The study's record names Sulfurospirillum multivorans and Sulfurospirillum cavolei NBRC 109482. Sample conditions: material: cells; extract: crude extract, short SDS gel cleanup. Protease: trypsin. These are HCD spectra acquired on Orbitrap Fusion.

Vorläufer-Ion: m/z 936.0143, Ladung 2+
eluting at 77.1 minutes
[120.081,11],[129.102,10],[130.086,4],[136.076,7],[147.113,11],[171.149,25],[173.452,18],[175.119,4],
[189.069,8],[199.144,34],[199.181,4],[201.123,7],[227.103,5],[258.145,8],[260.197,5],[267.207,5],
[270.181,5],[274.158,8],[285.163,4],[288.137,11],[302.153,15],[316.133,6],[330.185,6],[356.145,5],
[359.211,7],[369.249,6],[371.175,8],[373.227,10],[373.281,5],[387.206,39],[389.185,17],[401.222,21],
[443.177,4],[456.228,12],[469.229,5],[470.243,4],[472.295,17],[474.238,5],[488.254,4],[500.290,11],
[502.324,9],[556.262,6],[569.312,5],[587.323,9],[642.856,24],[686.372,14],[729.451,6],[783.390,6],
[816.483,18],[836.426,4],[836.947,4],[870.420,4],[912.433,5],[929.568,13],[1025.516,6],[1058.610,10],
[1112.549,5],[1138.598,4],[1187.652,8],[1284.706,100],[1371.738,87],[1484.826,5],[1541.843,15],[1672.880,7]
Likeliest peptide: VVMGISPEELSNIELIK [0.99]
Bond coverage: 14 of 16 | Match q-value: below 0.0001 | Protein: Flagellar motor switch protein FliN (SMUL_0383, A0AA86DYI2) | Residues: 193-209 | Species: Sulfurospirillum multivorans | Order not shown by the fragments: N12-I13
Identified fragments:
129.102: y1-H2O
130.086: y1-NH3
147.113: y1
171.149: a2
189.069: MG internal
199.144: b2
201.123: IS internal
227.103: PE internal
258.145: GIS internal
260.197: y2
288.137: VMG internal
302.153: MGI internal
330.185: b3
356.145: PEE internal
359.211: a4
373.281: y3
387.206: b4
389.185: MGIS internal
401.222: VMGI internal
443.177: SPEE internal
469.229: PEEL internal
472.295: a5
500.290: b5
502.324: y4
556.262: PEELS internal
569.312: b6-H2O
587.323: b6
642.856: y11^2
686.372: y12^2
729.451: y6
816.483: y7
836.947: y15^2
929.568: y8
1058.610: y9
1187.652: y10
1284.706: y11
1371.738: y12
1484.826: y13
1541.843: y14
1672.880: y15